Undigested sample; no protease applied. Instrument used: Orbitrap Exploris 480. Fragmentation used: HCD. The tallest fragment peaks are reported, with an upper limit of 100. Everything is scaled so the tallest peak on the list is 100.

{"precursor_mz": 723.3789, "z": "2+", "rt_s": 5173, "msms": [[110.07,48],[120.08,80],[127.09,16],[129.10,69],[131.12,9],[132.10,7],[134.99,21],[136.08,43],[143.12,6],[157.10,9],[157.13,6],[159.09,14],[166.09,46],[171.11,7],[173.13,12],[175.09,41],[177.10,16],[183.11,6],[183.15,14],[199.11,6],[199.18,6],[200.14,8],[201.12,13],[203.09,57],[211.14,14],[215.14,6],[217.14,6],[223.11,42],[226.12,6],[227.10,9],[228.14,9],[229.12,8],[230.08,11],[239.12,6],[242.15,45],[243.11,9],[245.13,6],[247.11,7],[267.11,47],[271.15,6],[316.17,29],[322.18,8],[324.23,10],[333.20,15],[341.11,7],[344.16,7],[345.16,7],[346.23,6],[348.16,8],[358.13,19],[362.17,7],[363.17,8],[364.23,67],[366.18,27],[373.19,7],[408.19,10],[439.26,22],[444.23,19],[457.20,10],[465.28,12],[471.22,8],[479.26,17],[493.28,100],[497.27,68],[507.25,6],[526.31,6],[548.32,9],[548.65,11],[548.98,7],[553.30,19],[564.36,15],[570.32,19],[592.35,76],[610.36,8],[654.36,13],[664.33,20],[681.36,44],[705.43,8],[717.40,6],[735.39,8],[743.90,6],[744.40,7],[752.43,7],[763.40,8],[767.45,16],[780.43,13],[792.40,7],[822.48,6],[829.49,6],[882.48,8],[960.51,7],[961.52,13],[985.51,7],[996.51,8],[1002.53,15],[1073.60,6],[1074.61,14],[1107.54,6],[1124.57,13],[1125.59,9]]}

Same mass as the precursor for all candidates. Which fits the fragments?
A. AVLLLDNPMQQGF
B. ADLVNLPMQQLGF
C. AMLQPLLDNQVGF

C (AMLQPLLDNQVGF).

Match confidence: high, 99%
Fragment matches:
120.08	imm. F
166.09	y1
175.09	a2
203.09	b2
223.11	y2
316.17	b3
322.18	y3
324.23	int PLL
358.13	int DNQ
373.19	int MLQ
439.26	int PLLD
444.23	b4
457.20	int DNQV
471.22	int LDNQ
553.30	int PLLDN
654.36	b6
681.36	int PLLDNQ
767.45	b7
792.40	y7
882.48	b8
985.51	y9-17
1002.53	y9
1107.54	b10-17
1124.57	b10